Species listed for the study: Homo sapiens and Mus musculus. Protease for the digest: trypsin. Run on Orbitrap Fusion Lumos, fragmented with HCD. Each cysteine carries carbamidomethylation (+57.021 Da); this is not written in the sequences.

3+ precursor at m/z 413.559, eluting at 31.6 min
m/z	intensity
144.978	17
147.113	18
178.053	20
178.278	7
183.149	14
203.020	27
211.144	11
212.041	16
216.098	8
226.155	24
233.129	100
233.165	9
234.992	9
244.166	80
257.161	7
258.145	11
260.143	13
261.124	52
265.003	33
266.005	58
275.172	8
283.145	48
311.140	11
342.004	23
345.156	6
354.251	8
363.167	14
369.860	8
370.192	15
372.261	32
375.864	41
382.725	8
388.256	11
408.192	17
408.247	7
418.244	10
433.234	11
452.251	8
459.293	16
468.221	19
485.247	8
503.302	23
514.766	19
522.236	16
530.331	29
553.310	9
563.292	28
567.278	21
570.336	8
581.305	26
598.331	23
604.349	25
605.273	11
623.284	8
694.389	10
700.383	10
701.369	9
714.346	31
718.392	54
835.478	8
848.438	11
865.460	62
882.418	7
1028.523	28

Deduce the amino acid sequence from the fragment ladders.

Precursor: m/z 413.559; charge: 3+; neutral mass: 1237.655 Da.

y fragments, read from the C-terminus, starting with one water and one proton (19.018):
y1 147.113: +128.095 = K
y2 244.166: +97.053 = P
y3 372.261: +128.095 = K
y4 503.302: +131.041 = M
y5 604.349: +101.047 = T
y6 718.392: +114.043 = N
y7 865.460: +147.068 = F
y8 1028.523: +163.063 = Y
From the final y ion to the whole peptide (MH+): 210.14 = perhaps L/I + P (order unknown)

From these steps alone: [210.14]YFNTMKPK.

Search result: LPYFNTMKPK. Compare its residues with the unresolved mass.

210.14: LP, 210.137 by calculation
The peptide's calculated mass is 1237.653 Da.

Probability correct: 0.99
Labelled peaks:
147.113,y1
183.149,a2
211.144,b2
226.155,y2-H2O
244.166,y2
345.156,internal-FNT-H2O
354.251,y3-H2O
363.167,internal-FNT
372.261,y3
375.864,y9³⁺
408.192,internal-PYF
433.234,y7²⁺
503.302,y4
514.766,y8²⁺
522.236,internal-PYFN
563.292,y9²⁺
604.349,y5
623.284,internal-PYFNT
700.383,y6-H2O
701.369,y6-NH3
718.392,y6
848.438,y7-NH3
865.460,y7
1028.523,y8
Another precursor seems to contribute: QARELLAALQK [z=3] - y2 275.172, y3 388.256, y4 459.293, b4 485.247, y5 530.331, b5 598.331